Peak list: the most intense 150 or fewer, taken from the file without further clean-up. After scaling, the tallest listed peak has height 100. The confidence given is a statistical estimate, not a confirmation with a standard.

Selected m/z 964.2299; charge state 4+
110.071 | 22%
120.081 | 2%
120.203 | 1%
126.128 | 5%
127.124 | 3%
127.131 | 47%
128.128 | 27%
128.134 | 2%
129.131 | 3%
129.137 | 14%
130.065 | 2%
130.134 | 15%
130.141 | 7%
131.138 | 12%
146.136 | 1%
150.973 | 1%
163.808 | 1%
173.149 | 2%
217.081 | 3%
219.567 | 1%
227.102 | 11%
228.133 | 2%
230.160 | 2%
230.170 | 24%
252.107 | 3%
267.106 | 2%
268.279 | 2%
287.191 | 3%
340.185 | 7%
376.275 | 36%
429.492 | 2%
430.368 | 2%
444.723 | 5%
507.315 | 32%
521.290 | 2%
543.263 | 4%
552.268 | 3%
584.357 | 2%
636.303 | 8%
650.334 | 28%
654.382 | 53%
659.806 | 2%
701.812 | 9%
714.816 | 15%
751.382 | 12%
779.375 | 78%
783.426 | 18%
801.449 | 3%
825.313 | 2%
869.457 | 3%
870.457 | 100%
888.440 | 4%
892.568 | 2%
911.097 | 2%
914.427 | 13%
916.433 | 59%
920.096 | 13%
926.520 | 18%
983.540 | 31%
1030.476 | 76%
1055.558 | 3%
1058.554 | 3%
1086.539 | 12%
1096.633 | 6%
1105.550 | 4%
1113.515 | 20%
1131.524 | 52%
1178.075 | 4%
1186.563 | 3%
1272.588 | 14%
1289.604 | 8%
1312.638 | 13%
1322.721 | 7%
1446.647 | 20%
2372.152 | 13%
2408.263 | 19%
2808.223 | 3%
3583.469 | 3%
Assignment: [TMT6plex]-GFSEEHNTWEPEK[TMT6plex]NLDC[Carbamidomethyl]PELISEFMK[TMT6plex]
Estimated probability: 0.99
Could also be: none
Modified residues: a TMT 6/10/11-plex tag on the N-terminus, a TMT 6/10/11-plex tag on K13, carbamidomethylation on C17 and a TMT 6/10/11-plex tag on K26
Calculated mass: 3852.8947 Da
Precursor mass error: -1.1 ppm
Matched intensity: 85%
Backbone bonds with an ion: 17 of 25
Protein: Chromobox protein homolog 5 (CBX5, P45973)
Ions assigned:
110.071: immonium H
120.081: immonium F
126.128: tag reporter
127.124: tag reporter
127.131: tag reporter
128.128: tag reporter
128.134: tag reporter
129.131: tag reporter
129.137: tag reporter
130.134: tag reporter
130.141: tag reporter
131.138: tag reporter
217.081: int. SE
227.102: int. EP
228.133: int. NL
230.170: cleaved tag
252.107: int. HN
267.106: int. EH
287.191: b1
340.185: int. PEL
376.275: y1
507.315: y2
521.290: b3
584.357: int. PEK[TMT6plex]
650.334: b4
654.382: y3
714.816: b10-H2O++
751.382: a5
779.375: b5
783.426: y4
870.457: y5
888.440: a6
916.433: b6
920.096: b19+++
983.540: y6
1030.476: b7
1096.633: y7
1113.515: b8-H2O
1131.524: b8
1178.075: b16-NH3++
1322.721: y9
1446.647: b10
2372.152: b16
2408.263: y16

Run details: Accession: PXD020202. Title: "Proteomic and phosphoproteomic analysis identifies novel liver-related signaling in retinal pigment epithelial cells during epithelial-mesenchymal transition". Sample origin: Homo sapiens. Sample conditions: strain: hiPSC-derived retinal pigment epithelium (from IMR-90 fibroblast iPSCs); material: cells. The digest was prepared with trypsin. The mass spectrometer was Q Exactive. Note that fragments of known charge are reported as if singly charged.